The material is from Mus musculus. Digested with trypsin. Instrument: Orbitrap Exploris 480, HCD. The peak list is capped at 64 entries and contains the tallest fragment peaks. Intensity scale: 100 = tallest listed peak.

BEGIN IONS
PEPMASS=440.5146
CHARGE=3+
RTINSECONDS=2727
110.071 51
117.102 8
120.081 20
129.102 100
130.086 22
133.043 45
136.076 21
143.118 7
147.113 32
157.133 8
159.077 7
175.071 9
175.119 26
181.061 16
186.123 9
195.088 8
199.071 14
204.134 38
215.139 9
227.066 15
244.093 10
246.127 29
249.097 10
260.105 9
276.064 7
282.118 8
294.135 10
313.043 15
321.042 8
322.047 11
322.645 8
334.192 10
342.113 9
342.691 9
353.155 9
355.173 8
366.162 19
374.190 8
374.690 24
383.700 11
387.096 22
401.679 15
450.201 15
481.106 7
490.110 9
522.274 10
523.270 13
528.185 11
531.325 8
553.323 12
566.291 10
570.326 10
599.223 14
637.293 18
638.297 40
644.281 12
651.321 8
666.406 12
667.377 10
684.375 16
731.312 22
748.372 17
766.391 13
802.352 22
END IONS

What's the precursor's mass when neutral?
1318.522 Da; that is (m/z − 1.00728) times 3.

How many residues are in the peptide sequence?
A total of 12 residues.

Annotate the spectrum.
  147.11 y1
  204.13 y2
  450.20 y4
  294.14 y5²⁺
  644.28 y6
  322.65 y6²⁺
  731.31 y7
  366.16 y7²⁺
  802.35 y8
  401.68 y8²⁺
  129.10 y1-H2O
  130.09 y1-NH3
  186.12 y2-H2O
  227.07 b2-H2O
  387.10 b3-H2O
  282.12 int. SGH
  353.16 int. ASGH
  110.07 H immonium
  133.04 C(cam) immonium

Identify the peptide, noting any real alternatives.
* EDC[+57.0215]IASGHMDGK 99%

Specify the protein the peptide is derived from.
WD repeat-containing protein 75 (Wdr75, Q3U821), residues 214 to 225.

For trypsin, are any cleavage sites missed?
Zero.

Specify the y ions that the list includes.
y1, y2, y4, y5, y6, y7 and y8.